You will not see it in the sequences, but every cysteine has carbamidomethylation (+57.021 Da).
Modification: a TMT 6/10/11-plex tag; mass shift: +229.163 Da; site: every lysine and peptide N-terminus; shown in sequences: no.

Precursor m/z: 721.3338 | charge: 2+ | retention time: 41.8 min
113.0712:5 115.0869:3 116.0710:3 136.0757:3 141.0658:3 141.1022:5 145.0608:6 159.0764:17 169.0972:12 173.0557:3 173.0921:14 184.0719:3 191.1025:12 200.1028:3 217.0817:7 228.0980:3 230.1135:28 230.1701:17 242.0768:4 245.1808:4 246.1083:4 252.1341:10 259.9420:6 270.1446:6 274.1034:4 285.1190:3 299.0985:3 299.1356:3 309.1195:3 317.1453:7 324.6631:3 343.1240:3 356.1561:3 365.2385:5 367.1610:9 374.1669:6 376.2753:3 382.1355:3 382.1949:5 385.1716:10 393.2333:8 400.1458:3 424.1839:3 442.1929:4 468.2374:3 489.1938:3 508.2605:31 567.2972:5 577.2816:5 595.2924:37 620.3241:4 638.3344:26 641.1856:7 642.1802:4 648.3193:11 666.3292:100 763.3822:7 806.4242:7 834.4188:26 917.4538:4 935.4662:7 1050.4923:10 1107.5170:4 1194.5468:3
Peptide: YDSAPATDGSGTA, 99%
Mods: only the fixed ones
Molecular formula: C57[13C]4H93N14[15N]O25
Calculated mass: 1440.6572 Da
Taxon: Streptomyces avidinii
Precursor neutral mass: 1440.653 Da
Matched peaks: b4 (666.3292); b3 (595.2924); b2 (508.2605); y3-18 (230.1135); a4 (638.3344); b6 (834.4188); whole tag (230.1701); internal-SA (159.0764); y2-18 (173.0921); y2 (191.1025); internal-AP (169.0972); b4-18 (648.3193); internal-PATD (385.1716); b8 (1050.4923); internal-PAT-18 (252.1341); b1 (393.2333); y4-18 (317.1453); a6 (806.4242); b5 (763.3822); internal-TD (217.0817); b7 (935.4662); y5-18 (374.1669); internal-GS (145.0608); internal-PAT (270.1446); a3 (567.2972); internal-AP-28 (141.1022); a1 (365.2385); b3-18 (577.2816); internal-PATDG (442.1929); b9 (1107.5170); b7-18 (917.4538); internal-SGT (246.1083); internal-DSA (274.1034); b10 (1194.5468); internal-SA-18 (141.0658); internal-SGT-18 (228.0980); y6-18 (489.1938); imm. Y (136.0757); internal-DG (173.0557)

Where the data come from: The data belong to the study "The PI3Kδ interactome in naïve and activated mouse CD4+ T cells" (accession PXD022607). The sample was obtained from Mus musculus. Conditions of this sample: material: CD4+ T cell blasts; extract: streptavidin affinity purification; mixed: p110δ-AviTag vs control pull-down, unstimulated vs TCR-stimulated. Peptides were generated by digestion with trypsin. The peptide ions were fragmented by HCD; the mass spectrometer was Q Exactive Plus.